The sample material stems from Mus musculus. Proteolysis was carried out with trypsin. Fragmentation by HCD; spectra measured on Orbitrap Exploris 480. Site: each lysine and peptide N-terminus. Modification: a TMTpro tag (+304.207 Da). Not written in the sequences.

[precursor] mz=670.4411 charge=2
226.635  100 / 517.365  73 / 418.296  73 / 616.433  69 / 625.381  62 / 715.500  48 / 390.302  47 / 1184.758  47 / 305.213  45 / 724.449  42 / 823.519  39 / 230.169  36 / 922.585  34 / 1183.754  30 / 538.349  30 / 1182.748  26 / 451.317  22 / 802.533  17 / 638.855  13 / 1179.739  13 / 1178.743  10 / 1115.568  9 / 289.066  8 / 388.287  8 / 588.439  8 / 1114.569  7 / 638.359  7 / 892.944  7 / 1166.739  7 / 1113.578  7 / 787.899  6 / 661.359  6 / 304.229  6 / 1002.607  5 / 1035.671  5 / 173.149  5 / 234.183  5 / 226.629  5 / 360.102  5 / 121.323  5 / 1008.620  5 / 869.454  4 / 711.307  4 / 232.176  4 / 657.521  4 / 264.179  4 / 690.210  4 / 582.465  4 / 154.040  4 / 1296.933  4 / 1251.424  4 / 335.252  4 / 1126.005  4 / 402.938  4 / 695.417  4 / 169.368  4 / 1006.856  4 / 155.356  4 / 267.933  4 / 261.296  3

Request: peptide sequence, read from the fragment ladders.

The precursor is at m/z 670.4411, its charge is 2+, and its neutral mass is 1338.868 Da.

y ions, from the C-terminus, starting at water plus a proton (19.018):
y1 451.317: +432.299 = K(+304.21)
y2 538.349: +87.032 = S
y3 625.381: +87.032 = S
y4 724.449: +99.068 = V
y5 823.519: +99.070 = V
y6 922.585: +99.066 = V
The gap from the last y ion to the whole peptide (MH+) is 417.29, which corresponds to L/I with the terminal +304.21

Series: b; read from: N-terminus; start: a proton (1.007):
b1 418.296: +417.289 = L/I with the terminal +304.21
b2 517.365: +99.069 = V
b3 616.433: +99.068 = V
b4 715.500: +99.067 = V
b5 802.533: +87.033 = S
Spacing between the final b ion and MH+ minus water: 519.33 = possibly K(+304.21) + S

The matched peptide is IVVVSSK, calculated mass 1338.873 Da. Telling L from I takes more than these masses.

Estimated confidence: 99%
Annotation:
- 305.213: intact tag
- 390.302: a1+
- 418.296: b1+
- 451.317: y1+
- 517.365: b2+
- 538.349: y2+
- 588.439: a3+
- 616.433: b3+
- 625.381: y3+
- 715.500: b4+
- 724.449: y4+
- 802.533: b5+
- 823.519: y5+
- 922.585: y6+